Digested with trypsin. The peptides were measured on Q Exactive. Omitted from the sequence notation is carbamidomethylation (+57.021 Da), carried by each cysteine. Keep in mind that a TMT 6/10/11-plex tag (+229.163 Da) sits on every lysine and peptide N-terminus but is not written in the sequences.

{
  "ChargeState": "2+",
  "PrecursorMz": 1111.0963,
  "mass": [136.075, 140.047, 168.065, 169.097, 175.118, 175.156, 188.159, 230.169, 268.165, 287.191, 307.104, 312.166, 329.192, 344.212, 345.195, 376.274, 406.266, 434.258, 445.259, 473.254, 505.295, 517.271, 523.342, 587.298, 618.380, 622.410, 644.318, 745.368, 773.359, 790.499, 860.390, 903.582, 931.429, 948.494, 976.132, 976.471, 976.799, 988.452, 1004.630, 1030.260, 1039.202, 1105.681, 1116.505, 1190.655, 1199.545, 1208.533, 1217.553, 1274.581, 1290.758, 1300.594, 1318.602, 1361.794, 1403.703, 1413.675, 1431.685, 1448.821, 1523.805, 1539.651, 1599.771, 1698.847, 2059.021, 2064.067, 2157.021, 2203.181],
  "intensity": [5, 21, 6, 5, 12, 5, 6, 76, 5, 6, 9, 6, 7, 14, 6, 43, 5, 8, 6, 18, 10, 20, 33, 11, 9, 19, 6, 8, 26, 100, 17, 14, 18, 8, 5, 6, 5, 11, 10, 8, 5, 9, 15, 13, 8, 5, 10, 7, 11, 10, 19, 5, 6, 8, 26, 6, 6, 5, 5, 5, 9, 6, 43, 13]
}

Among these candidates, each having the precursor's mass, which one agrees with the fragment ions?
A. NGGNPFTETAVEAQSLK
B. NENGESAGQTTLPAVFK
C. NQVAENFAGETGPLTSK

The peptide is NENGESAGQTTLPAVFK (B). Matching b and y ions: 2 for A, 24 for B and 2 for C.

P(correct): 0.99
Ions assigned:
169.097 → int(PA)
230.169 → tag ion
268.165 → int(PAV)
344.212 → b1
376.274 → y1
445.259 → a2
473.254 → b2
523.342 → y2
587.298 → b3
622.410 → y3
644.318 → b4
745.368 → a5
773.359 → b5
790.499 → y5
860.390 → b6
903.582 → y6
931.429 → b7
988.452 → b8
1004.630 → y7
1105.681 → y8
1116.505 → b9
1199.545 → b10-H2O
1217.553 → b10
1290.758 → y10
1300.594 → b11-H2O
1318.602 → b11
1361.794 → y11
1413.675 → b12-H2O
1431.685 → b12
1448.821 → y12
1599.771 → b14
1698.847 → b15